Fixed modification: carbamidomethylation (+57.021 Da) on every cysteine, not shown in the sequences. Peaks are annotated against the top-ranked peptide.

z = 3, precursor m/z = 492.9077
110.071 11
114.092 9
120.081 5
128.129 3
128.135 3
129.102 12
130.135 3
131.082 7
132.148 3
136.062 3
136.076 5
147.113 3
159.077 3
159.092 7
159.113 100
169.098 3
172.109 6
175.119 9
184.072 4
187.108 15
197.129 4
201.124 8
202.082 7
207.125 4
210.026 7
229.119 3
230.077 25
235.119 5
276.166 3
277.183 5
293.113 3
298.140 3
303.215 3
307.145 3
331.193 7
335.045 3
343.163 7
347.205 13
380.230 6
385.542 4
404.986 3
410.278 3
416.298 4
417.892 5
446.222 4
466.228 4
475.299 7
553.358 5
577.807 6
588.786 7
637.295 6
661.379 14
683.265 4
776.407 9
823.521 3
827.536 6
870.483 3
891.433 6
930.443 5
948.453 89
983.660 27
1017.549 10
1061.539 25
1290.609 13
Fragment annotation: 175.12 y1; 276.17 y2; 347.21 y3; 475.30 y4; 661.38 y5; 331.19 y5^2; 776.41 y6; 891.43 y7; 446.22 y7^2; 948.45 y8; 1061.54 y9; 588.79 y10^2; 1290.61 y11; 187.11 b2; 930.44 y8-H2O; 637.30 y11-NH3^2; 169.10 b2-H2O; 159.11 a2; 201.12 internal DI-CO; 202.08 internal ND-CO; 229.12 internal DI; 230.08 internal ND; 343.16 internal NDI; 159.09 Imm-W
Candidates:
1. SVNDIGDDWKATR	99%
Mods: none
Molecular formula: C62H97N19O23
Monoisotopic mass: 1475.7005 Da
Mass error: +0.5 ppm
Bond coverage: 11 of 12
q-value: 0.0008
Order taken from the database: S1-V2

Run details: This one is from Homo sapiens. Recorded for this sample: strain: HEK293T; material: cell lysate pulldown; extract: neutravidin affinity pulldown. The protein sample was treated with trypsin for digestion. Spectrometer: Orbitrap Exploris 480. These are deconvoluted peaks, so an ion of higher charge, the precursor included, can appear at its 1+ m/z.